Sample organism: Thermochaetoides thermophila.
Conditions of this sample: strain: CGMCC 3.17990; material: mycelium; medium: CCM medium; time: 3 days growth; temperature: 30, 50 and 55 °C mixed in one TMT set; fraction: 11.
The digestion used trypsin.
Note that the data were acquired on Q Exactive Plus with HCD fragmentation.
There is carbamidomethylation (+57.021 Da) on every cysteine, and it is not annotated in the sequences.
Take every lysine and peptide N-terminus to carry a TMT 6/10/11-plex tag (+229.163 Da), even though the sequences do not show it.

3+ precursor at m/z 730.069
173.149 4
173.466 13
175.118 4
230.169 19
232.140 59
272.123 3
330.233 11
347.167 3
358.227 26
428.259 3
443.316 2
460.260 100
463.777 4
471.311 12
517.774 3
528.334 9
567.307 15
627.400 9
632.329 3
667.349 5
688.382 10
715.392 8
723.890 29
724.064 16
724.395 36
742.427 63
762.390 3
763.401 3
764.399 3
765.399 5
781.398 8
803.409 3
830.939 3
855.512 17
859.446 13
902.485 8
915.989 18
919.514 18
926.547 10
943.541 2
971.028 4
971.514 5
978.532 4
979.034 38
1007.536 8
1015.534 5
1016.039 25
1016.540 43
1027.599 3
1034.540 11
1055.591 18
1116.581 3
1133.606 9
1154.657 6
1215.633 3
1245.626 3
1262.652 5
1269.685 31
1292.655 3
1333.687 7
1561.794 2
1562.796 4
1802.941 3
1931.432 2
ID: QLGVDIAEVDGTGKDGR
Confidence: 99%
Elemental formula: C87[13C]8H160N24[15N]2O32
Monoisotopic mass: 2187.1901 Da
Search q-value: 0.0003
Observed mass: 2187.185 Da
Residues the ladder does not order: G11-K14
Annotation:
- 175.12: y1+
- 230.17: whole tag
- 232.14: y2+
- 272.12: internal-GVD
- 330.23: a1+
- 347.17: y3+
- 358.23: b1+
- 443.32: a2+
- 460.26: y7++
- 471.31: b2+
- 517.77: y8++
- 528.33: b3+
- 567.31: y9++
- 627.40: b4+
- 667.35: y11++
- 723.89: y12++
- 724.06: prec-H2O+++
- 724.40: prec-NH3+++
- 742.43: b5+
- 781.40: y13++
- 830.94: y14++
- 855.51: b6+
- 859.45: y15++
- 902.49: y7-NH3+
- 915.99: y16++
- 919.51: y7+
- 926.55: b7+
- 979.03: b15++
- 1007.54: b16++
- 1027.60: a8+
- 1034.54: y8+
- 1055.59: b8+
- 1116.58: y9-NH3+
- 1133.61: y9+
- 1154.66: b9+
- 1245.63: y10-NH3+
- 1262.65: y10+
- 1269.69: b10+
- 1333.69: y11+
- 1561.79: y13+
- 1562.80: y13+ isotope